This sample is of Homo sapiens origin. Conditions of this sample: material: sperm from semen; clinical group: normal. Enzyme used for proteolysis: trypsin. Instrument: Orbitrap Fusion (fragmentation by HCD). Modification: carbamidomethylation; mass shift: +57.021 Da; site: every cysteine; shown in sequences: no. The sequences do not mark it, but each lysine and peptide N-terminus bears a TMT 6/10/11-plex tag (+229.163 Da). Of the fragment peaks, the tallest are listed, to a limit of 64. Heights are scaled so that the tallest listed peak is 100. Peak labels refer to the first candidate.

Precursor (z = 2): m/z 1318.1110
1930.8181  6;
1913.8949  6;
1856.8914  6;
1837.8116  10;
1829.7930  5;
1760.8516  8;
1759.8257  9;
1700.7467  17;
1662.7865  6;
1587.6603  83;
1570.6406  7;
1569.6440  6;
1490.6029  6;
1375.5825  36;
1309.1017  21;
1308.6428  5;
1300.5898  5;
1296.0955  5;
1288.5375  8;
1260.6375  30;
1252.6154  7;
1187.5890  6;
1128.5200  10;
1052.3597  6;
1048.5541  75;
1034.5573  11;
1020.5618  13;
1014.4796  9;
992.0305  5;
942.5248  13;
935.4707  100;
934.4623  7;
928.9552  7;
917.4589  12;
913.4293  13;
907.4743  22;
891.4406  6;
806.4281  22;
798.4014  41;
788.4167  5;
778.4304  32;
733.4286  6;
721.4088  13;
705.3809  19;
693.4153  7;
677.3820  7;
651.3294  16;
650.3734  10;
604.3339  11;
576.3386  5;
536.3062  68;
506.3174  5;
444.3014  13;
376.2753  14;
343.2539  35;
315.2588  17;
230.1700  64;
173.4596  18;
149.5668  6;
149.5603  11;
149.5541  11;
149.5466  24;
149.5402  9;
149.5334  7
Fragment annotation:
376.2753  y1+ +K
536.3062  y2+ +C
651.3294  y3+ +D
798.4014  y4+ +F
913.4293  y5+ +D
1014.4796  y6+ +T
1128.5200  y7+ +N
1375.5825  y9+ +SC
1490.6029  y10+ +D
1587.6603  y11+ +P
1700.7467  y12+ +L
1829.7930  y13+ +E
343.2539  b1+ +L
444.3014  b2+ +T
604.3339  b3+ +C
705.3809  b4+ +T
806.4281  b5+ +T
935.4707  b6+ +E
1048.5541  b7+ +L
1260.6375  b9+ +PD
1837.8116  b14+
1569.6440  y11-H2O+
1570.6406  y11-NH3+
788.4167  b5-H2O+
917.4589  b6-H2O+
315.2588  a1+
576.3386  a3+
677.3820  a4+
778.4304  a5+
907.4743  a6+
1020.5618  a7+
1309.1017  precursor-H2O++
230.1700  intact tag
Assignment: LTCTTELPDSCNTDFDCK
Match probability: 0.99
PTMs: only the fixed ones
Monoisotopic mass: 2634.2017 Da
Explained intensity: 77%
Bond coverage: 16 of 17
Source protein: WAP four-disulfide core domain protein 8 (WFDC8, Q8IUA0)
Neutral mass: 2634.207 Da